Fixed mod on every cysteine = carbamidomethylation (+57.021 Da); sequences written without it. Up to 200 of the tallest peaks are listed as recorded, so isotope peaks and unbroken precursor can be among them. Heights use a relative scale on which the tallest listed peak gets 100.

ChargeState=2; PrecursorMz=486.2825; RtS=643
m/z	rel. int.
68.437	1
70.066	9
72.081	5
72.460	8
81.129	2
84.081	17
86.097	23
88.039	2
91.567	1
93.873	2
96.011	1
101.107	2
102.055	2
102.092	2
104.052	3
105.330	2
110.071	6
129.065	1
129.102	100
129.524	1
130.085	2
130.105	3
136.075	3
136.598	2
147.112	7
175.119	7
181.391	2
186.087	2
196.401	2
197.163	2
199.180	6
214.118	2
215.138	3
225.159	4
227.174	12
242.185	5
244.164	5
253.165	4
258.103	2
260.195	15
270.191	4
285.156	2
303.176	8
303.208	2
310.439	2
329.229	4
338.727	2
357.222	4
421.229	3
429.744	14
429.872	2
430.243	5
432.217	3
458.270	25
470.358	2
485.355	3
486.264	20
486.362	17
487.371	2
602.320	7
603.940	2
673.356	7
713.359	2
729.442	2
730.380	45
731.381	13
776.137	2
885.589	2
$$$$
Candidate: LKGAGIEAGR (confidence 99%)
Mass error: -5.7 ppm
Bond coverage: 7 of 9
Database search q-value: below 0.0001
Protein match: Putative VacJ-like lipoprotein (NITMOv2_4549, A0A0K2GJ00)
Location: 146-155
Observed mass: 970.550 Da
Assignments: 175.12 y1, 303.18 y3, 432.22 y4, 602.32 y6, 673.36 y7, 730.38 y8, 429.74 y9^2, 242.19 b2, 713.36 y8-17, 421.23 y9-17^2, 225.16 b2-17, 186.09 internal GAG, 84.08 imm(K-17), 86.10 imm(L/I), 101.11 imm(K), 102.06 imm(E), 430.24 y9^2 iso1, 731.38 y8 iso1

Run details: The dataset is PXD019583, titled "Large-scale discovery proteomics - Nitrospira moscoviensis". organism=Nitrospira moscoviensis. Conditions of this sample: run type: fraction series; strain: M-1; genome: NZ_CP011801.1; material: cells; medium: NOB mineral salts medium with nitrite; setting: membrane bioreactor, steady state; extract: soluble protein fraction, high pH reversed-phase fractionated; fraction: high pH fraction 8. The protease here was trypsin. Measured on Q Exactive.